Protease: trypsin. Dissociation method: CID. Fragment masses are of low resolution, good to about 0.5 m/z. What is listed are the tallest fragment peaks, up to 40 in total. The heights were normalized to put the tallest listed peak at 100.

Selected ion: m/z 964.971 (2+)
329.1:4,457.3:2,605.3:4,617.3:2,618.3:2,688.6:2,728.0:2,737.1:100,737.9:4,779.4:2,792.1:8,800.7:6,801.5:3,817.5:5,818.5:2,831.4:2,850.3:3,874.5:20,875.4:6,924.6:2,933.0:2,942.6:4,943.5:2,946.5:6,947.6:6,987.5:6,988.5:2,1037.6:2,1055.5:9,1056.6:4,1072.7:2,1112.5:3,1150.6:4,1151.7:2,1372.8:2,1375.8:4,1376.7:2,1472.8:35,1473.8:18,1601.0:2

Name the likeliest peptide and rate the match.
1) NDVQPPQYLGPDSTIER	0.99

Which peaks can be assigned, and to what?
329.1 [b3] | 457.3 [b4] | 605.3 [y5] | 728.0 [y13-H2O 2+] | 737.1 [y13 2+] | 779.4 [b7] | 792.1 [y14-H2O 2+] | 817.5 [y7] | 818.5 [y7 isotope] | 874.5 [y8] | 875.4 [y8 isotope] | 942.6 [b8] | 943.5 [b8 isotope] | 987.5 [y9] | 988.5 [y9 isotope] | 1037.6 [b9-H2O] | 1055.5 [b9] | 1056.6 [b9 isotope] | 1112.5 [b10] | 1150.6 [y10] | 1151.7 [y10 isotope] | 1375.8 [y12] | 1376.7 [y12 isotope] | 1472.8 [y13] | 1473.8 [y13 isotope]

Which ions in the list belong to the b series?
b3, b4, b7, b8, b9 and b10.

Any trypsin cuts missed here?
None.

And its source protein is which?
Glucose-1-phosphate adenylyltransferase (glgC, A0A1M5XXM6, Butyrivibrio fibrisolvens), residues 277 to 293.

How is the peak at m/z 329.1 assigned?
You are looking at b3 at m/z 329.1, which corresponds to the first 3 residues (NDV), charge 1+.